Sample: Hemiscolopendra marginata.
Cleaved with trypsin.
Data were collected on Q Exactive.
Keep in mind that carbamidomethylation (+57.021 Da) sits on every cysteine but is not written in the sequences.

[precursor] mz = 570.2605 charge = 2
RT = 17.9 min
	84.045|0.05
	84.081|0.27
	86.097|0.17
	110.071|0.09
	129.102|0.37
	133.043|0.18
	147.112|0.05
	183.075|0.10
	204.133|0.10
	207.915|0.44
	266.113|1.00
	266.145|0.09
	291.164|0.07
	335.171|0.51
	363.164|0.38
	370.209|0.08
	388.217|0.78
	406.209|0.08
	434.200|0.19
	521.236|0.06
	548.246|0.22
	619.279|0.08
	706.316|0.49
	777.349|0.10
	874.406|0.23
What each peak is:
147.112 y1
204.133 y2
291.164 y3
388.217 y4
548.246 y5
619.279 y6
706.316 y7
777.349 y8
874.406 y9
266.113 b3
363.164 b4
434.200 b5
521.236 b6
129.102 y1-H2O
370.209 y4-H2O
84.045 a1
335.171 a4
406.209 a5
84.081 imm. K-NH3
133.043 imm. C(cam)
Top candidate: (pyro)-QGPPASACPSGK
Probability: 0.99
Competing matches: nothing close
Mods: cyclisation to pyroglutamate on the N-terminus; Chemical formula: C47H74N14O17S; Calculated monoisotopic mass: 1138.5077 Da; Error: -1.1 ppm; Bond coverage: 9 of 11; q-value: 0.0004